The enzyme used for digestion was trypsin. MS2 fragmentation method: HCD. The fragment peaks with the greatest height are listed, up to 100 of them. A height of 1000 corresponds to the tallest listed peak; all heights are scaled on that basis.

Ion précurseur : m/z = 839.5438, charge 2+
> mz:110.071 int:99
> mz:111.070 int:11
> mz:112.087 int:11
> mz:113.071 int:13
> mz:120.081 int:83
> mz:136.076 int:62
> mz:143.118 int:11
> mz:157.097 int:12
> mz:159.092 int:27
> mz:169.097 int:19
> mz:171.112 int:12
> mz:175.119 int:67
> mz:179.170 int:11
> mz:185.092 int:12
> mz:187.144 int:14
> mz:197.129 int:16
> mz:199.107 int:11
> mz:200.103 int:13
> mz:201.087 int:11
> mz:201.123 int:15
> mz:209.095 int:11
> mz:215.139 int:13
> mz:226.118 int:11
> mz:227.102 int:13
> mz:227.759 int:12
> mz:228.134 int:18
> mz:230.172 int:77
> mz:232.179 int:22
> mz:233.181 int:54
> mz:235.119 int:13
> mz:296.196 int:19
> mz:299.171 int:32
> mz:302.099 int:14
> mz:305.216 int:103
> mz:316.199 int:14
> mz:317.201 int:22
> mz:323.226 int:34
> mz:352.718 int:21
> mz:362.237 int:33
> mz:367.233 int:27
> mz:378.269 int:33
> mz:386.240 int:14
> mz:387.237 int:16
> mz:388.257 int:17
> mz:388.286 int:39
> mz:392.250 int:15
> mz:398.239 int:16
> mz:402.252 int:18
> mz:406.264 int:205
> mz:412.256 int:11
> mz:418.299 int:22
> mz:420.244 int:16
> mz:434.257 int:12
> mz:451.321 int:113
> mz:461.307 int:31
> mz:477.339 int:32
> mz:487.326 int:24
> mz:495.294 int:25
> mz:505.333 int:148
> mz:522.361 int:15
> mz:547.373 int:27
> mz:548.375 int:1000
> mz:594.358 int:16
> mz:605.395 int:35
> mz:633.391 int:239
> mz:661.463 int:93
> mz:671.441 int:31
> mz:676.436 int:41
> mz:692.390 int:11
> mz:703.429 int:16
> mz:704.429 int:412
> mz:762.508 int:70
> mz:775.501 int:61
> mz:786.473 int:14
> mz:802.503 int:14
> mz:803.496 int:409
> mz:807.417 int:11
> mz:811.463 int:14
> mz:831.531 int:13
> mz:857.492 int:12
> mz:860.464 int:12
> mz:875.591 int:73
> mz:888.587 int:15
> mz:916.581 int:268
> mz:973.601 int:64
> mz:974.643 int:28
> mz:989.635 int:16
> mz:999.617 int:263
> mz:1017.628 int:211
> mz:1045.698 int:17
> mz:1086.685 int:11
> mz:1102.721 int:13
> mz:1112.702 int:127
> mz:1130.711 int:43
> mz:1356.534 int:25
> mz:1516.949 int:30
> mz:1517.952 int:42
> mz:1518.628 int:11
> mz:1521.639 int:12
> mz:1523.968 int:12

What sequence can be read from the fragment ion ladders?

The 2+ precursor ion, m/z 839.5438, has neutral mass 1677.073 Da.

The y ions, taken from the C-terminus, build up from water plus a proton (19.018):
y1 451.321: +432.303 = K(+304.21)
y2 548.375: +97.054 = P
y3 661.463: +113.088 = L/I
y4 762.508: +101.045 = T
y5 875.591: +113.083 = L/I
y7 1045.698: +170.107 = a gap consistent with A + V, or G + L/I
MH+ exceeds the last y ion by 632.38, corresponding to an unread stretch

The b ions, taken from the N-terminus, build up from a proton (1.007):
b1 406.264: +405.257 = T with the terminal +304.21
b2 505.333: +99.069 = V
b3 633.391: +128.058 = Q
b4 704.429: +71.038 = A
b5 803.496: +99.067 = V
b6 916.581: +113.085 = L/I
b7 1017.628: +101.047 = T
b8 1130.711: +113.083 = L/I
MH+ less water exceeds the last b ion by 529.36, corresponding to a gap consistent with K(+304.21) + P

(+304.21)-TVQAVLTIPK(+304.21), calculated mass 1677.069 Da, is the peptide that was matched. Telling L from I takes more than these masses.

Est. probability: 99%
Labelled peaks:
548.375: y2+
704.429: b4+
803.496: b5+
916.581: b6+
999.617: b7-H2O+
633.391: b3+
1017.628: b7+
406.264: b1+
505.333: b2+
1112.702: b8-H2O+
451.321: y1+
305.216: tag ion
661.463: y3+
875.591: y5+
762.508: y4+
775.501: a5+
1130.711: b8+
676.436: a4+
605.395: a3+
378.269: a1+
299.171: int. VQA
477.339: a2+
487.326: b2-H2O+
228.134: int. VQ
1045.698: y7+
398.239: int. VQAV
197.129: int. LT-H2O
989.635: a7+
888.587: a6+
786.473: b5-NH3+
187.144: int. LT-CO
1102.721: a8+
200.103: int. QA
215.139: int. LT
171.112: int. AV
143.118: int. AV-CO
412.256: int. QAVL